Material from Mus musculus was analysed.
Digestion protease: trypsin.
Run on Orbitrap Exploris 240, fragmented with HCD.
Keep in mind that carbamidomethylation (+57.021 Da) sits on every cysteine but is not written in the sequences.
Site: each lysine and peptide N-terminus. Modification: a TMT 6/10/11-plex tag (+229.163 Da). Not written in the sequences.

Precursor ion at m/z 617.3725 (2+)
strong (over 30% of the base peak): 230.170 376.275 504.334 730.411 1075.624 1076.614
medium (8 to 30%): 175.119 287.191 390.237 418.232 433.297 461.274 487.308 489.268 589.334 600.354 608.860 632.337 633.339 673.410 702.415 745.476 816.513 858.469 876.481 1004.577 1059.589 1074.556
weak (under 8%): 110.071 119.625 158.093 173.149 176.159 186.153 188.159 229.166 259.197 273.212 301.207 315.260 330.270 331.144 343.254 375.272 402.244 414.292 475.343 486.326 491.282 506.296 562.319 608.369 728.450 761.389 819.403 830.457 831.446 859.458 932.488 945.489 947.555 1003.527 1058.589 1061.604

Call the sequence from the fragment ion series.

With a charge of 2+, the precursor at m/z 617.3725 amounts to 1232.730 Da as a neutral molecule.

y series, read from the C-terminus, beginning at water plus a proton (19.018):
y1 376.275: +357.257 = K(+229.16)
y2 504.334: +128.059 = Q
y4 745.476: +241.142 = a gap that could be L/I + Q
y5 816.513: +71.037 = A
y6 947.555: +131.042 = M
From the last y ion to the intact peptide (MH+): 286.18 = G with the terminal +229.16

The b series goes from the N-terminus, and its starting value is a proton (1.007):
b1 287.191: +286.184 = G with the terminal +229.16
b2 418.232: +131.041 = M
b3 489.268: +71.036 = A
b5 730.411: +241.143 = a gap that could be L/I + Q
b6 858.469: +128.058 = Q
Step from the final b ion to the whole peptide (MH+ - H2O): 357.26 = K(+229.16)

These steps get as far as GMA(241.143 Da)QK, leaving the gaps open.

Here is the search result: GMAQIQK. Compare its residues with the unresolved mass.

241.143 Da is QI, whose residues add up to 241.143.
Total: 1232.732 Da calculated, 1232.730 Da from the precursor.

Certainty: strong, 95%
Matched peaks: tag ion 230.170 | a1 259.197 | b1 287.191 | int MAQ 331.144 | y1 376.275 | a2 390.237 | b2 418.232 | a3 461.274 | y2-18 486.326 | y2-17 487.308 | b3 489.268 | y2 504.334 | p-18^2 608.369 | p-17^2 608.860 | a5 702.415 | y4-17 728.450 | b5 730.411 | y4 745.476 | y5 816.513 | b6 858.469 | y6 947.555